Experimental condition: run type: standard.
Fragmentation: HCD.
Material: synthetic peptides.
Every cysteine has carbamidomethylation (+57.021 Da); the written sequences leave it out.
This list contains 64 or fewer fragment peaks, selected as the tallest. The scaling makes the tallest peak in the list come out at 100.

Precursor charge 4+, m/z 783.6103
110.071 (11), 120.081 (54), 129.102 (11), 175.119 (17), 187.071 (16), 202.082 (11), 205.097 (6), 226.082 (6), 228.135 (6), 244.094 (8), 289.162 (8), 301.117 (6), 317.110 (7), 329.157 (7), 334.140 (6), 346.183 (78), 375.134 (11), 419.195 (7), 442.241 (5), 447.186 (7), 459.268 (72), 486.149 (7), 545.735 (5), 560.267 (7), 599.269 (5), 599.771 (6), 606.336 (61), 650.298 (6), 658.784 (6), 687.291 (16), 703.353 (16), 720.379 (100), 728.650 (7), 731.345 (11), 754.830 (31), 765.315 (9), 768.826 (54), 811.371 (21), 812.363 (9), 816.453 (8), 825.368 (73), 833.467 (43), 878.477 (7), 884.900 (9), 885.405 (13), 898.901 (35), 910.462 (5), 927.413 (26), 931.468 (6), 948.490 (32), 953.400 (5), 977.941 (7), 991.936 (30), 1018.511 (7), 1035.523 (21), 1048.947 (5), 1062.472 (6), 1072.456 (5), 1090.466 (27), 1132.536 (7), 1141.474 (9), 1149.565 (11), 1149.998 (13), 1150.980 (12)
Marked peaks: 720.379 [y_6]; 346.183 [y_3]; 825.368 [b_15++]; 459.268 [y_4]; 606.336 [y_5]; 120.081 [immonium F]; 768.826 [b_14++]; 833.467 [y_7]; 898.901 [b_16++]; 948.490 [y_8]; 991.936 [b_18++]; 1090.466 [b_10]; 927.413 [b_17++]; 1035.523 [y_9]; 175.119 [y_1]; 703.353 [y_6-NH3]; 687.291 [b_13++]; 187.071 [internal-GE]; 202.082 [internal-NS]; 1149.565 [y_10]; 110.071 [immonium H]; 375.134 [b_4]; 1141.474 [b_21-NH3++]; 289.162 [y_2]; 244.094 [internal-EN]; 317.110 [internal-NSD]; 329.157 [y_3-NH3]; 447.186 [internal-PEGY]; 728.650 [b_20+++]; 1132.536 [y_10-NH3]; 931.468 [y_8-NH3]; 226.082 [internal-EN-H2O]; 650.298 [b_6]; 658.784 [b_12++]; 1062.472 [a_10]; 228.135 [internal-LN]; 334.140 [internal-FGE]; 301.117 [internal-GEN]; 205.097 [internal-FG]; 1048.947 [b_19++]; 953.400 [b_9]; 1072.456 [b_10-H2O]; 442.241 [y_4-NH3]; 545.735 [b_10++]
Suggested sequence: MGGEKFDSTHPEGYLFGENSDLNFLGNR
Chance of being right: 99%
Mods: none | Elemental formula: C137H199N37O46S | Monoisotopic mass: 3130.4091 Da | Mass error: +1.0 ppm | Share of listed intensity explained: 82% | Bond coverage: 20 of 27 | Precursor neutral mass: 3130.412 Da | Order not shown by the fragments: M1-E4, K5-F6, D7-T9, P11-E12